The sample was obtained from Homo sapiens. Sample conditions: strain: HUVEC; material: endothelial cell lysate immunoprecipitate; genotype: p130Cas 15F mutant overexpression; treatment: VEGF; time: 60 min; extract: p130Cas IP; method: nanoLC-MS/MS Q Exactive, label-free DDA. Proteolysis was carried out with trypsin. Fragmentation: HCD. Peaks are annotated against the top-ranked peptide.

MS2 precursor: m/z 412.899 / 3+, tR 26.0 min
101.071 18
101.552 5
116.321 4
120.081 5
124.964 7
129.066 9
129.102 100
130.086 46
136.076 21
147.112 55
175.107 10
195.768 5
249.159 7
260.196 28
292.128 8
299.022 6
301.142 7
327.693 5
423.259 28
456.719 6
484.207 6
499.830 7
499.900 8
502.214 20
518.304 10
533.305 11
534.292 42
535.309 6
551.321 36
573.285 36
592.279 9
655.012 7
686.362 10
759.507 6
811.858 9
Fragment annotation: 147.112: y1; 260.196: y2; 423.259: y3; 551.321: y4; 573.285: b5; 129.102: y1-H2O; 130.086: y1-NH3; 533.305: y4-H2O; 534.292: y4-NH3; 292.128: internal QY; 101.071: imm Q; 136.076: imm Y
Best candidate: VKESEIQYLK (strong)
Modifications: none; Monoisotopic mass: 1235.6762 Da; Cleavages seen: 5 of 9; Observed mass: 1235.675 Da; Order taken from the database: V1-E5